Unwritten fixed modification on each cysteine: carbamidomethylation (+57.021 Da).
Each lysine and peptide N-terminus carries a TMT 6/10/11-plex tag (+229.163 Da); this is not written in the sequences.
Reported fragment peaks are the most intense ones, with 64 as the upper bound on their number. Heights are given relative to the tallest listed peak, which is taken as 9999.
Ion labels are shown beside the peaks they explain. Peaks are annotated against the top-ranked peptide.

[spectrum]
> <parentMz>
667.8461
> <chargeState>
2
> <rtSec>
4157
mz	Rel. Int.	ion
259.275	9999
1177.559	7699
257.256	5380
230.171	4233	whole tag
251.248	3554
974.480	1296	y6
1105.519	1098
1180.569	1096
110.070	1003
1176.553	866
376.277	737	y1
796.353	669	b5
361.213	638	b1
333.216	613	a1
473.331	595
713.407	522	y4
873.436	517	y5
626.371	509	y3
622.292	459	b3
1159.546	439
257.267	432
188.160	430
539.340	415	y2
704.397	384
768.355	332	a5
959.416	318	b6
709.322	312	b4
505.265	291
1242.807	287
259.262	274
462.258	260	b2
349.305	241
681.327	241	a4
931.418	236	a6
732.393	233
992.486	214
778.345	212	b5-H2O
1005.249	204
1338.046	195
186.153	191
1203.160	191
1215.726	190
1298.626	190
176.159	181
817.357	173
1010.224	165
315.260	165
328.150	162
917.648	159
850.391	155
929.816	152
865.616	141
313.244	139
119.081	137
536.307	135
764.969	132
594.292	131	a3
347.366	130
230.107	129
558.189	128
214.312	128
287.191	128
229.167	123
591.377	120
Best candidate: MTCSSYK
Chance of being right: 0.90
Elemental formula: C51[13C]8H97N11[15N]2O17S2; Calculated monoisotopic mass: 1333.6776 Da; Precursor neutral mass: 1333.678 Da

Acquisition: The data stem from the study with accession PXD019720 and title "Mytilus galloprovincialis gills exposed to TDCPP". Sample species: Mytilus galloprovincialis. Sample details: run type: fraction series; material: gills; mixed conditions: control, solvent control (acetone) and TDCPP 10 µg/L at 7 and 28 days; extract: high pH reversed-phase peptide fraction; fraction: fraction 6. Proteolysis was carried out with trypsin. The instrument in this experiment was LTQ Orbitrap Elite.